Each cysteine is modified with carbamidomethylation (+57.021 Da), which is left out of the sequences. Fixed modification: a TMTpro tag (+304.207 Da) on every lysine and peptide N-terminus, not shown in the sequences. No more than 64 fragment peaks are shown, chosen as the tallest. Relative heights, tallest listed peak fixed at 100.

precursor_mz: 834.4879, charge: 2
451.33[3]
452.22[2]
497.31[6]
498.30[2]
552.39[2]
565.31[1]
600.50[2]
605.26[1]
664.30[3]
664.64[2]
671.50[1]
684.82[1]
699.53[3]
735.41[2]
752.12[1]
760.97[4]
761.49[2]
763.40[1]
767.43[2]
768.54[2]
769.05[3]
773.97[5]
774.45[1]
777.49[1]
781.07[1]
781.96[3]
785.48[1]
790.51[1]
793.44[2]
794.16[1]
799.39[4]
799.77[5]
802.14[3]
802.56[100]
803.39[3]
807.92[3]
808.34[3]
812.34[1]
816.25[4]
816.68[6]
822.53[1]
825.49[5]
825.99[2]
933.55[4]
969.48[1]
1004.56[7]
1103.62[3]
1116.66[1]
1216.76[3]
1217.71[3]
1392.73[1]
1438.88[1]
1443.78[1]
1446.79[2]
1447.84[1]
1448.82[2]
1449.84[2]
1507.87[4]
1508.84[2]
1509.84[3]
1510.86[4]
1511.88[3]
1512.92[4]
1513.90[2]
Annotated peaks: y1 +K = 451.33, y3 +FT = 699.53, y5 +SF = 933.55, y6 +A = 1004.56, y7 +V = 1103.62, y8 +L = 1216.76, b1 +M[Oxidation] = 452.22, b3 +LV = 664.30, b4 +A = 735.41, b5 +S = 822.53, b7 +FF = 1116.66, b8 +T = 1217.71, prec-H2O 2+ = 825.49
Best candidate: M[Oxidation]LVASFFTK
Confidence: probable, 90%
Modified residues: oxidation on M1
Chemical formula: C66[13C]14H128N12[15N]4O19S
Calculated monoisotopic mass: 1666.9613 Da
Precursor mass error: -0.1 ppm
Bonds covered: 8 of 8
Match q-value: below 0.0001
Source protein: Deoxyribodipyrimidine photolyase (KY5_4394c, A0A291QCQ9)
Protein's organism: Streptomyces formicae

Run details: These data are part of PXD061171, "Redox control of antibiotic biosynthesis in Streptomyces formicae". The sample was sourced from Streptomyces formicae. Conditions of this sample: material: whole-cell biomass; medium: SFM agar; time: 5 days growth. The protein sample was treated with trypsin for digestion. The spectra come from Orbitrap Eclipse, and fragmentation was by CID. Fragment masses are of low resolution, good to about 0.5 m/z.